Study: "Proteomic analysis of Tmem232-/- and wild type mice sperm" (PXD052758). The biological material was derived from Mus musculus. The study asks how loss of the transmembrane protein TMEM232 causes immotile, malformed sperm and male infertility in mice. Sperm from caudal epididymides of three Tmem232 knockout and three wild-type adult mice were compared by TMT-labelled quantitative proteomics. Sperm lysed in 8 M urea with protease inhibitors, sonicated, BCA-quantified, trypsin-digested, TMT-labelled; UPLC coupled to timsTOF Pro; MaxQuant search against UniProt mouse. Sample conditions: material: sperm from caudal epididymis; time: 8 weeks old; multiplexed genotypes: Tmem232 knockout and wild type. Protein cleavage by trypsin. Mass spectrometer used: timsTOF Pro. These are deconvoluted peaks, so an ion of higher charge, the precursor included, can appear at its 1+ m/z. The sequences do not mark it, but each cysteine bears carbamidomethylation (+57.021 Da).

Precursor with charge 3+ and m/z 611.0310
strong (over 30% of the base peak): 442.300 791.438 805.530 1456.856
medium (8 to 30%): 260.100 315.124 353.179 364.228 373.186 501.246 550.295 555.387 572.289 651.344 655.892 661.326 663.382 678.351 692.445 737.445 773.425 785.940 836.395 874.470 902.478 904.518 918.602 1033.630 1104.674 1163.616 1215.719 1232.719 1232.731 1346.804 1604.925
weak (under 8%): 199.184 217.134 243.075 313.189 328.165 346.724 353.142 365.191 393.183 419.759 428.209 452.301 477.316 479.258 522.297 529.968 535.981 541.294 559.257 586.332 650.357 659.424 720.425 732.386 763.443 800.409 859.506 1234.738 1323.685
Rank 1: ILMQLQADILHIPVVK (0.99)
Modifications: none | Formula: C85H147N21O21S | Calculated monoisotopic mass: 1830.0801 Da | Precursor error: -4.9 ppm | Share of listed intensity explained: 46% | Backbone bonds with an ion: 11 of 15 | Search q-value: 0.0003 | Taxon: Mus musculus | Residues the ladder does not order: Q4-L5, P13-K16
Ion assignments: 442.300 [y4]; 555.387 [y5]; 692.445 [y6]; 346.724 [y6^2+]; 805.530 [y7]; 918.602 [y8]; 1033.630 [y9]; 1104.674 [y10]; 1232.731 [y11]; 737.445 [y13^2+]; 1604.925 [y14]; 859.506 [y15^2+]; 1215.719 [y11-NH3]; 1456.856 [y13-NH3]; 199.184 [a2]; 313.189 [LQA internal]; 477.316 [ILHI internal]; 479.258 [DILH internal]; 501.246 [MQLQ internal]